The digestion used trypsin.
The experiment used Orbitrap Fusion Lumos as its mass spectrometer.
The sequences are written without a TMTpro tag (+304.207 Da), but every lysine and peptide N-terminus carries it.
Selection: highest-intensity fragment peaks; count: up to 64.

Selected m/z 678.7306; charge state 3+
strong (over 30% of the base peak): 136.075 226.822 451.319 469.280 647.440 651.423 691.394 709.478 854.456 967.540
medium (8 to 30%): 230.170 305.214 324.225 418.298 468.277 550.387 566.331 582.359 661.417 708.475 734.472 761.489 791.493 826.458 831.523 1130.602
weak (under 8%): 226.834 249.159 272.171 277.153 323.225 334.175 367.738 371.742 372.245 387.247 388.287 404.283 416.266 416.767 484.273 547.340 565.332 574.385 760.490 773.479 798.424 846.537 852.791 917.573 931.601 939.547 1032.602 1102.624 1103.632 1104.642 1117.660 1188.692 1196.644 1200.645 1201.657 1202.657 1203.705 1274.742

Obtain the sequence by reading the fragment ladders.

The precursor ion (m/z 678.7306, charge 3+) has a neutral mass of 2033.170 Da.

y ladder, read from the C-terminal end, beginning with water plus a proton (19.018):
y1 451.319: +432.301 = K(+304.21)
y2 550.387: +99.068 = V
y3 647.440: +97.053 = P
y4 734.472: +87.032 = S
y5 791.493: +57.021 = G
Going from the last y ion to the whole peptide (MH+): 1242.68 = a stretch that the mass alone does not identify

Start at 1.007 (a proton) and follow the b series from the N-terminus:
b1 418.298: +417.291 = L/I with the terminal +304.21
b2 547.340: +129.042 = E
b4 691.394: +144.054 = maybe G + S; order not shown
b5 854.456: +163.062 = Y
b6 967.540: +113.084 = L/I
b7 1130.602: +163.062 = Y

b 1130.602 plus y 791.493 differs from the neutral mass plus two protons by 113.09 = L/I

From these steps alone: LE(144.054 Da)YLYLGSPVK. Any L could be I.

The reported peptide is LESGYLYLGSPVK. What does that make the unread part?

144.054 = SG (calculated 144.053)
The whole peptide comes to 2033.169 Da, against 2033.170 measured.

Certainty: 0.99
Ions assigned: 451.319 y1; 854.456 b5; 967.540 b6; 647.440 y3; 136.075 imm(Y); 691.394 b4; 550.387 y2; 791.493 y5; 324.225 y3++; 305.214 intact tag; 1130.602 b7; 826.458 a5; 734.472 y4; 418.298 b1; 939.547 a6; 249.159 int YL-CO; 773.479 y5-H2O; 277.153 int YL; 547.340 b2; 387.247 y5-H2O++; 367.738 y4++; 334.175 int GYL
Another precursor seems to contribute: VGLSVAVADAHPLLIPR, 3+, precursor 678.08. Ions: 272.171 y2; 574.385 b3; 661.417 b4; 708.475 y6; 760.490 b5; 831.523 b6